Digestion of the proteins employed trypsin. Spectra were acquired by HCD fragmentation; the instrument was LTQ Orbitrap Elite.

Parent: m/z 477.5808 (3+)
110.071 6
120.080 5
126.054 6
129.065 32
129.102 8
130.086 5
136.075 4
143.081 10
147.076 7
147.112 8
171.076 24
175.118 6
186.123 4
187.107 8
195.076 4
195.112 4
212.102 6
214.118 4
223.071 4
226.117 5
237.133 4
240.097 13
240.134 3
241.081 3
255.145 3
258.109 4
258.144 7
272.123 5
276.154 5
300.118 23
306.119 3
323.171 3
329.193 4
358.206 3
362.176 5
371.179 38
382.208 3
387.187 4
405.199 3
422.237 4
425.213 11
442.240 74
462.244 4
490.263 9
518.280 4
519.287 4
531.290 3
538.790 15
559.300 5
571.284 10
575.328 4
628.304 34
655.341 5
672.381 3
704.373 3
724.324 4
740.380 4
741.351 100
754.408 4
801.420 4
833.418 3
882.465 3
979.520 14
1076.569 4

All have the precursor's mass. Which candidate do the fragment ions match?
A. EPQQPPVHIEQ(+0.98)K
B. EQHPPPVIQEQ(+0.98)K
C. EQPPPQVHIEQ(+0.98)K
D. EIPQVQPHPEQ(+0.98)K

It's C: EQPPPQVHIEQ(+0.98)K. The b and y ions that match come to 8 for A, 4 for B, 12 for C and 3 for D.

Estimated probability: 99%
Labelled peaks: 110.071 (imm(H)), 129.102 (y1-H2O), 130.086 (y1-NH3), 147.112 (y1), 240.097 (b2-H2O), 241.081 (b2-NH3), 258.109 (b2), 258.144 (y2-H2O), 276.154 (y2), 387.187 (y3-H2O), 405.199 (y3), 490.263 (y8 2+), 518.280 (y4), 538.790 (y9 2+), 655.341 (y5), 754.408 (y6), 882.465 (y7), 979.520 (y8), 1076.569 (y9)